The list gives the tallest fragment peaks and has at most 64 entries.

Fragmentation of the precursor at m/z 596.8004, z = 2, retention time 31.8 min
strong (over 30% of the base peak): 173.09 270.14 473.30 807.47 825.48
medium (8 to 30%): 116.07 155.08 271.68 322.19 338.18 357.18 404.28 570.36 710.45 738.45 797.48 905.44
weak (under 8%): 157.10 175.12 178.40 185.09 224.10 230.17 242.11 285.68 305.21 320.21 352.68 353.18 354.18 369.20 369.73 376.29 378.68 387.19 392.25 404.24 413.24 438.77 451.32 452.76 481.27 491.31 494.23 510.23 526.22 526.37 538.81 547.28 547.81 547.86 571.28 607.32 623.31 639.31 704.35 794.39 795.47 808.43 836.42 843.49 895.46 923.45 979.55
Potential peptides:
1. (tmtpro)-VS(ph)PPASPGP - high
Modifications: a TMTpro tag on the N-terminus and phosphorylation on S2
Molecular formula: C44[13C]7H83N10[15N]2O18P
Calculated monoisotopic mass: 1191.5861 Da
Error: +0.1 ppm
Bonds covered: 6 of 8
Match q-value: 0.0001
Protein: Cyanocobalamin reductase / alkylcobalamin dealkylase (MMACHC, Q9Y4U1)
Precursor neutral mass: 1191.586 Da
Fragment annotation:
116.07  y1
173.09  y2
270.14  y3
357.18  y4
404.28  b1
571.28  b2
836.42  b5
923.45  b6
155.08  y2-H2O
473.30  b2-H3PO4
570.36  b3-H3PO4
738.45  b5-H3PO4
825.48  b6-H3PO4
905.44  b6-H2O
979.55  b8-H3PO4
376.29  a1
808.43  a5
895.46  a6
547.81  parent-H3PO4^2+
157.10  internal SP-CO
185.09  internal SP
224.10  internal SPG-H2O
242.11  internal SPG
353.18  internal PPAS
305.21  tag ion

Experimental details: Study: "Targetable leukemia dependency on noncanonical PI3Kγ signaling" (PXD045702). Species of origin: Homo sapiens. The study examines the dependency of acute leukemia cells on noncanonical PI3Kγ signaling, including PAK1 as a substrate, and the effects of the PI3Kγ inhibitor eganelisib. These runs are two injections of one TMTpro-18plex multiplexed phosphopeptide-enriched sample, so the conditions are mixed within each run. Recorded for this sample: extract: phosphopeptide enrichment (Fe-NTA). Enzymatic digestion was performed using trypsin. Instrument and fragmentation method: Orbitrap Fusion Lumos, HCD.